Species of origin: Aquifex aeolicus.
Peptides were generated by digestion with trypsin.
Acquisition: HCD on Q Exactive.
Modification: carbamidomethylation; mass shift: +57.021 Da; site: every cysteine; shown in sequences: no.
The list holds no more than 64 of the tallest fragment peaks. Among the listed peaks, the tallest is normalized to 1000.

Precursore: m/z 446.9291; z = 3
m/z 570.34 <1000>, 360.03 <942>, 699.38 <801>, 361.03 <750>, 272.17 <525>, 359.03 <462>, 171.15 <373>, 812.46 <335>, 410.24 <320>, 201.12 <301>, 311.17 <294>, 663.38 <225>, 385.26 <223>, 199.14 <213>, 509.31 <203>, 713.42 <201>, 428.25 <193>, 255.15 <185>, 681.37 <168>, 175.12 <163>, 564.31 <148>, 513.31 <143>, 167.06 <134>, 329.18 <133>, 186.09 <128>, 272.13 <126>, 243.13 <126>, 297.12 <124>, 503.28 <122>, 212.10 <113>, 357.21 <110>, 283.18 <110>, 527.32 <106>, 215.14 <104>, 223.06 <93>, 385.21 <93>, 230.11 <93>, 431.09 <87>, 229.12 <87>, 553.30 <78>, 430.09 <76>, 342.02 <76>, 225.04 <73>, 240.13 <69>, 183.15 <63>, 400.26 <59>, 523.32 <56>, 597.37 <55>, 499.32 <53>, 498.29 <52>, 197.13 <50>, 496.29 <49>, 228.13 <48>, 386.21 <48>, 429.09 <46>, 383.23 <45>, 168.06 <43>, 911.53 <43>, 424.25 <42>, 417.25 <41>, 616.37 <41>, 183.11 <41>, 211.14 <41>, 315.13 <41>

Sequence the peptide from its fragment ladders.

The precursor, m/z 446.9291 with charge state 3+, has neutral mass 1337.765 Da.

y series | from C-terminus | start H2O + H+ (19.018):
y1 175.12: +156.10 = R
y2 272.17: +97.05 = P
y3 385.26: +113.09 = L/I
y4 513.31: +128.05 = Q
y5 570.34: +57.03 = G
y6 699.38: +129.04 = E
y7 812.46: +113.08 = L/I
y8 911.53: +99.07 = V
From the final y ion to the whole peptide (MH+): 427.24 = a stretch that the mass alone does not identify

The b series goes from the N-terminus, and its starting value is a proton (1.007):
b2 199.14: +198.13 = a mass that would fit V + V
b ion 428.25: +229.11 = a gap consistent with Q + T
b ion 527.32: +99.07 = V

Combined: <198.13><229.11>VLEGQLPR. These steps give only the mass of each gap. Each L may be isoleucine.

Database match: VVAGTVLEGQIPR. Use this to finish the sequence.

198.13 Da is VV, whose residues add up to 198.137.
229.11 Da is AGT, whose residues add up to 229.106.
The whole peptide comes to 1337.767 Da, against 1337.765 measured.

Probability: 0.99
Peak labels: 175.12 (y1+); 272.17 (y2+); 385.26 (y3+); 513.31 (y4+); 570.34 (y5+); 699.38 (y6+); 812.46 (y7+); 911.53 (y8+); 199.14 (b2+); 428.25 (b5+); 527.32 (b6+); 255.15 (y2-NH3+); 496.29 (y4-NH3+); 553.30 (y5-NH3+); 681.37 (y6-H2O+); 410.24 (b5-H2O+); 509.31 (b6-H2O+); 171.15 (a2+); 400.26 (a5+); 499.32 (a6+); 183.11 (TV-H2O internal); 183.15 (IP-CO internal); 186.09 (GQ internal); 201.12 (TV internal); 211.14 (IP internal); 212.10 (AGT-H2O internal); 215.14 (LE-CO internal); 228.13 (VAG internal); 230.11 (AGT internal); 243.13 (LE internal); 297.12 (EGQ-H2O internal); 315.13 (EGQ internal); 329.18 (VAGT internal)